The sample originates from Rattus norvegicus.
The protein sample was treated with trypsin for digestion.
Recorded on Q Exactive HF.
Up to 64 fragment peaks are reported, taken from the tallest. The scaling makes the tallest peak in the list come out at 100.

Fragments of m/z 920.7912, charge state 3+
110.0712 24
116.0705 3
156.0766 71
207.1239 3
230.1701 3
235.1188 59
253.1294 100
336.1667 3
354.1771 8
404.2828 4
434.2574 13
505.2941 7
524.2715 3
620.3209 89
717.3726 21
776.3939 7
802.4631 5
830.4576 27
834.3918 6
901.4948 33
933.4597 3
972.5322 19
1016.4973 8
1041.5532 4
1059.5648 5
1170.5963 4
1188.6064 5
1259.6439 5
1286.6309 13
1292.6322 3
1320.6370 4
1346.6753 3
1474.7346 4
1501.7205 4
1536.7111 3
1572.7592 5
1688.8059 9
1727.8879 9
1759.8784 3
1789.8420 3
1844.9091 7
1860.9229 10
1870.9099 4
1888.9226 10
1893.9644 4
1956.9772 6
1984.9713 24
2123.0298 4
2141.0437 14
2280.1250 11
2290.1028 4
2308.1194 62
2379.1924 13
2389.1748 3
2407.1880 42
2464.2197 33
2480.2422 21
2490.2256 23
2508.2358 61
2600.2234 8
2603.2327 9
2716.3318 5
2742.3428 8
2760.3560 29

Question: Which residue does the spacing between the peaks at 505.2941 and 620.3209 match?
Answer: The distance between the peaks is 115.0268, which fits the residue mass of aspartate (D), 115.0269.

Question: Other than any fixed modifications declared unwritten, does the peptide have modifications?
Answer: Yes. Reportable: a TMTpro tag on the N-terminus and carbamidomethylation on C16.

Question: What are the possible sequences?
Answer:
#1 (tmtpro)-EADPLAASEASQPRPC(cam)PPEVTPH | 0.99

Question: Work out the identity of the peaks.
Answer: Imm-H at 110.07; y1 at 156.08; y2-H2O at 235.12; y2 at 253.13; y3-H2O at 336.17; y3 at 354.18; b1 at 434.26; b2 at 505.29; internal PPEVT at 524.27; b3 at 620.32; b4 at 717.37; y7 at 776.39; a5 at 802.46; b5 at 830.46; b6 at 901.49; b7 at 972.53; b8-H2O at 1041.55; b8 at 1059.56; b9-H2O at 1170.60; b9 at 1188.61; b10 at 1259.64; y11 at 1286.63; b11 at 1346.68; b12 at 1474.73; y13 at 1501.72; y14 at 1572.76; b14 at 1727.89; a16 at 1956.98; b16 at 1984.97; y20-H2O at 2123.03; y20 at 2141.04; a19 at 2280.13; b19-H2O at 2290.10; b19 at 2308.12; a20 at 2379.19; b20-H2O at 2389.17; b20 at 2407.19; a21 at 2480.24; b21-H2O at 2490.23; b21 at 2508.24; prec at 2760.36